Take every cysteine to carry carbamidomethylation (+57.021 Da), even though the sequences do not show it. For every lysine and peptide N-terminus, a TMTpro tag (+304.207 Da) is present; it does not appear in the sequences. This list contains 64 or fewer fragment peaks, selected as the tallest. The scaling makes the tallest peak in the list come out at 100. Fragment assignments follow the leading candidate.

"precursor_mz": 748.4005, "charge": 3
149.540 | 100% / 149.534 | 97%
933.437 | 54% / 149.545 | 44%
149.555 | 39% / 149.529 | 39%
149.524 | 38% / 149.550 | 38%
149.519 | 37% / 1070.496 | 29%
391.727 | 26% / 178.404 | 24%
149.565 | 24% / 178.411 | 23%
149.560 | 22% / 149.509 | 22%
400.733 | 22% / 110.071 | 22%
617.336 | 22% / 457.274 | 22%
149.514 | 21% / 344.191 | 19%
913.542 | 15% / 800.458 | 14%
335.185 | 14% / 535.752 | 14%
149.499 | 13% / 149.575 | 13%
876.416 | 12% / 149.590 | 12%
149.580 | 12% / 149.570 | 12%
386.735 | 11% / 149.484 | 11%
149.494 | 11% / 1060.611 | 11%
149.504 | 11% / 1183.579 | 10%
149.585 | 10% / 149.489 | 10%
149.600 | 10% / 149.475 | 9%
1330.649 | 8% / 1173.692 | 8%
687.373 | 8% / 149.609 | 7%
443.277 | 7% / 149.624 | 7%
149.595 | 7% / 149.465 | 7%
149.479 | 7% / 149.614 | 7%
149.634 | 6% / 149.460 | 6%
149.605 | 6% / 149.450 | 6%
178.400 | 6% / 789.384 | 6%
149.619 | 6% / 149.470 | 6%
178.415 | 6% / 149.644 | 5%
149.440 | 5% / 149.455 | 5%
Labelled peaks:
ion	m/z
y6	617.336
y8	789.384
y9	876.416
y10	933.437
y11	1070.496
y11++	535.752
y12	1183.579
y13	1330.649
b4	687.373
b4++	344.191
b5	800.458
b5++	400.733
b6	913.542
b6++	457.274
b7	1060.611
b8	1173.692
b4-H2O++	335.185
b5-H2O++	391.727
imm(H)	110.071
Leading candidate: HSASLIFLHGSGDSGQGLR
Probability correct: 99%
PTMs: only the fixed ones; Theoretical neutral mass: 2242.1779 Da; Share of listed intensity explained: 29%; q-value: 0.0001; Neutral mass: 2242.180 Da

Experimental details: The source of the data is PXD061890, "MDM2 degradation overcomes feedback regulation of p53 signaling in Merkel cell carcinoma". This sample is of Homo sapiens origin. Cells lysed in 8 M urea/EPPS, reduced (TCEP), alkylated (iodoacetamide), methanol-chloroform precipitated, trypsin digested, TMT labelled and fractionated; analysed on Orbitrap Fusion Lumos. The protease here was trypsin. These are HCD spectra acquired on Orbitrap Fusion Lumos.